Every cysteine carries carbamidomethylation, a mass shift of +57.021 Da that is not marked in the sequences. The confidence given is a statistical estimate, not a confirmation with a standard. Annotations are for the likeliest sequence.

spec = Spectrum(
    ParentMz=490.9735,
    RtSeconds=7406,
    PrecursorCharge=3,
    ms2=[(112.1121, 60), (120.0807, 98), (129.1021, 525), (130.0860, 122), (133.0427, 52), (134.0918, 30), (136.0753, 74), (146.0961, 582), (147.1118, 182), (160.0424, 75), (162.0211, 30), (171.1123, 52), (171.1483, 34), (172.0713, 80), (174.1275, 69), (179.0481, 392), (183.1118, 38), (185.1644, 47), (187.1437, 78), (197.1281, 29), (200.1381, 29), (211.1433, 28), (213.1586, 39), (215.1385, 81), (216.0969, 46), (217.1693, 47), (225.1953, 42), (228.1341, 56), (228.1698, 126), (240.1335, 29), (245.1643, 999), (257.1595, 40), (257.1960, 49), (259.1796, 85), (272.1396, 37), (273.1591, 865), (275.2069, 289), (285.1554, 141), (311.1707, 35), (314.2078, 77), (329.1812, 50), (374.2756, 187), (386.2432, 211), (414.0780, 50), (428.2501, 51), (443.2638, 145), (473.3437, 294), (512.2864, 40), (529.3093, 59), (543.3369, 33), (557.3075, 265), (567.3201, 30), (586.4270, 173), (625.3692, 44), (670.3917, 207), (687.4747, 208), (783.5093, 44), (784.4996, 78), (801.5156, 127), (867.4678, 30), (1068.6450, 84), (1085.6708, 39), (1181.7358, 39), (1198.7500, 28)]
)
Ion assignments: imm(F) at 120.0807, y1-H2O at 129.1021, y1-NH3 at 130.0860, y1 at 147.1118, int. IG at 171.1123, int. GN at 172.0713, int. LV-CO at 185.1644, int. TL-CO at 187.1437, int. TL-H2O at 197.1281, int. NL-CO at 200.1381, int. LV at 213.1586, int. TL at 215.1385, int. NT at 216.0969, int. NL at 228.1341, int. VK at 228.1698, a2 at 245.1643, y2-H2O at 257.1960, b2 at 273.1591, y2 at 275.2069, int. IGN at 285.1554, int. LNT-H2O at 311.1707, int. TLV at 314.2078, int. LNT at 329.1812, y3 at 374.2756, b3 at 386.2432, int. NTLV at 428.2501, b4 at 443.2638, y4 at 473.3437, a5 at 529.3093, y10(2+) at 543.3369, b5 at 557.3075, y5 at 586.4270, b6 at 670.3917, y6 at 687.4747, y7-H2O at 783.5093, y7 at 801.5156, b8-H2O at 867.4678, y10-NH3 at 1068.6450, y10 at 1085.6708, y11 at 1198.7500
Rank 1: (+26.02)-VFIGNLNTLVVKK [0.90]
Theoretical neutral mass: 1469.8970 Da
Mass error: +1.1 ppm
Explained intensity: 76%
Bonds covered: 11 of 12
Measured neutral mass: 1469.899 Da

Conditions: Species of origin: Homo sapiens. Enzyme: trypsin. For these measurements the instrument was Q Exactive.